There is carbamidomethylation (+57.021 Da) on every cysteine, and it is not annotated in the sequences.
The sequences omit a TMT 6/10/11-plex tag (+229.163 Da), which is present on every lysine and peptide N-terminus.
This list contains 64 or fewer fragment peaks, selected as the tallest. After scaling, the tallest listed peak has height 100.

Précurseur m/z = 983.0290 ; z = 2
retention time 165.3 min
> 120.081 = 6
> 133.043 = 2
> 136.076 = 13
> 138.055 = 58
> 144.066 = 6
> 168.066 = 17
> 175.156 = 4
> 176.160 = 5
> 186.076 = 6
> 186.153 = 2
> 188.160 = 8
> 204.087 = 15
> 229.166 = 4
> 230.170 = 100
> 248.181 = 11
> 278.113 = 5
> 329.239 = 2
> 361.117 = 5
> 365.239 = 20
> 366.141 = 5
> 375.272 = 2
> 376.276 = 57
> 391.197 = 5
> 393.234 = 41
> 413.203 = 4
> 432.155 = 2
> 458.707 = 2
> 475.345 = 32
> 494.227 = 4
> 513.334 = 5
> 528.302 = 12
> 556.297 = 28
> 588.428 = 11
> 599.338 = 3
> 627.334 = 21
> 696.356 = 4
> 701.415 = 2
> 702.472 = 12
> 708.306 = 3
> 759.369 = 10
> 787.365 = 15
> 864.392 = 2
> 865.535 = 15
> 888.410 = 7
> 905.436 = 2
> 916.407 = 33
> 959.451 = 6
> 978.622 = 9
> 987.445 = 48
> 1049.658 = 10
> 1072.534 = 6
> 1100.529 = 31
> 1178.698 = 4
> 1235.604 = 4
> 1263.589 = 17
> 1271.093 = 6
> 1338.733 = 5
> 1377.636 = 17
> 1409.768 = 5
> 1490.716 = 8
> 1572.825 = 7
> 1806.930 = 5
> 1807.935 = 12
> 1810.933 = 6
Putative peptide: YYACEALYNIVK
Certainty: near certain
Modifications: only the fixed ones; Calculated mass: 1964.0483 Da; Error: -2.5 ppm; Share of listed intensity explained: 75%; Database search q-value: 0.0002; Protein match: Protein VAC14 homolog (VAC14, Q08AM6); Residues: 111-122
Fragment annotation: 376.276 -> y1; 475.345 -> y2; 588.428 -> y3; 702.472 -> y4; 865.535 -> y5; 978.622 -> y6; 1049.658 -> y7; 1178.698 -> y8; 1338.733 -> y9; 1409.768 -> y10; 1572.825 -> y11; 393.234 -> b1; 556.297 -> b2; 627.334 -> b3; 787.365 -> b4; 916.407 -> b5; 987.445 -> b6; 1100.529 -> b7; 1263.589 -> b8; 1377.636 -> b9; 1490.716 -> b10; 365.239 -> a1; 528.302 -> a2; 599.338 -> a3; 759.369 -> a4; 888.410 -> a5; 959.451 -> a6; 1072.534 -> a7; 1235.604 -> a8; 278.113 -> int(YN); 361.117 -> int(ACE); 391.197 -> int(LYN); 432.155 -> int(ACEA); 133.043 -> Imm-C(cam); 136.076 -> Imm-Y; 230.170 -> tag ion

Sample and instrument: In terms of species, the sample is from Homo sapiens. Protease: trypsin. Precursors were fragmented using HCD; instrument: Q Exactive.